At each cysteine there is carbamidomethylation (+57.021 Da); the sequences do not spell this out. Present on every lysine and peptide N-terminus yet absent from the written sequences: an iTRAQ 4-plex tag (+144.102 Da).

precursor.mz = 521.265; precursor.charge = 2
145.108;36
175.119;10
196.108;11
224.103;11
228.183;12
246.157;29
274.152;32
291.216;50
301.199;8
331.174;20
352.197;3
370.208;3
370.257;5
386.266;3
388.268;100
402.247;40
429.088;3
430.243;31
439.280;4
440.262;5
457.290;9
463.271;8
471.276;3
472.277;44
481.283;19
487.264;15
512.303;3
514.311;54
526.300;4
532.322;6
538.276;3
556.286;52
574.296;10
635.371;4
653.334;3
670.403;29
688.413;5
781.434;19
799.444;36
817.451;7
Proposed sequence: EGVGS[Phospho]PK
ID confidence: 0.99
Mods: phosphorylation on S5
Calculated mass: 1040.5147 Da
Share of listed intensity explained: 73%
Bond coverage: 6 of 6
Species: Homo sapiens
Residues the ladder does not order: none
Annotated peaks: 291.216 -> y1; 388.268 -> y2; 274.152 -> b1; 331.174 -> b2; 430.243 -> b3; 487.264 -> b4; 370.257 -> y2-H2O; 457.290 -> y3-H3PO4; 514.311 -> y4-H3PO4; 670.403 -> y6-H3PO4; 556.286 -> b5-H3PO4; 653.334 -> b6-H3PO4; 246.157 -> a1; 402.247 -> a3; 472.277 -> parent-H3PO4++; 145.108 -> whole tag

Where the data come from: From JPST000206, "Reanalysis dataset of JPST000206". In terms of species, the sample is from Homo sapiens. Quantitative phosphoproteomics comparing a metastatic clone of the colorectal cancer cell line HCT116 with its non-metastatic parent clone. Recorded for this sample: strain: HCT116; material: cells; extract: IMAC phosphopeptide enrichment; itraq mix: metastatic clone (116, 117) and non-metastatic parent clone (114, 115). Peptides were produced with trypsin as the protease. The mass spectrometer used for acquisition was LTQ Orbitrap Velos.